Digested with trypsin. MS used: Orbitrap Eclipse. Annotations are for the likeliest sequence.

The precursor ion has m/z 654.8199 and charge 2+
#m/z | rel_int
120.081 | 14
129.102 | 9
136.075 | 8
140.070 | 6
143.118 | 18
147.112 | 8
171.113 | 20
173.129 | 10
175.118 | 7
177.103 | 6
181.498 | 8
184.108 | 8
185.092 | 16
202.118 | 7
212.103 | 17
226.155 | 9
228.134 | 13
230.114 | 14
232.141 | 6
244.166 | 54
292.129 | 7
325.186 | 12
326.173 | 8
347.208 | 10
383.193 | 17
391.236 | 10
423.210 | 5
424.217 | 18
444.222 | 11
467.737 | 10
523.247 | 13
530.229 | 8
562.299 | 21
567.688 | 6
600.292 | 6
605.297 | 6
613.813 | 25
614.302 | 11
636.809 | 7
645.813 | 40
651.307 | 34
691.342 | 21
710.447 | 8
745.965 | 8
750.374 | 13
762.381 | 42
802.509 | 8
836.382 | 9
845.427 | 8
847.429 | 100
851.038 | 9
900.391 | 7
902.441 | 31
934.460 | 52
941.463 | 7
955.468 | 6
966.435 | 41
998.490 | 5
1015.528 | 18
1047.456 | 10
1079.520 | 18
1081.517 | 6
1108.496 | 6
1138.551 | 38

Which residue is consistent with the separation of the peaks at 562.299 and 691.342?
A gap of 129.043 fits glutamate (E), residue mass 129.043.

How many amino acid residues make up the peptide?
Number of residues: 12.

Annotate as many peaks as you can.
m/z 147.112: y1 +K
m/z 244.166: y2 +P
m/z 391.236: y3 +F
m/z 562.299: y5 +GN
m/z 691.342: y6 +E
m/z 762.381: y7 +A
m/z 966.435: y9 +GM(ox)
m/z 1079.520: y10 +L
m/z 230.114: b2 +QT
m/z 129.102: y1-H2O
m/z 226.155: y2-H2O
m/z 902.441: y9-CH4SO
m/z 1015.528: y10-CH4SO
m/z 212.103: b2-H2O
m/z 325.186: b3-H2O
m/z 326.173: b3-NH3
m/z 383.193: b4-NH3
m/z 530.229: b5-NH3
m/z 900.391: b9-H2O
m/z 1047.456: b10-H2O
m/z 202.118: a2
m/z 645.813: precursor-H2O++
m/z 120.081: imm(F)

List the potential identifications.
QTLGM(ox)AEGNFPK
Match confidence: 99%
Looks chimeric with: AVGFSPVGASSSSR (2+, m/z 654.83): b2 171.113, y1 175.118, b3 228.134, y5 523.247, y7 651.307, y8 750.374, y9 847.429, y10 934.460, y12 1138.551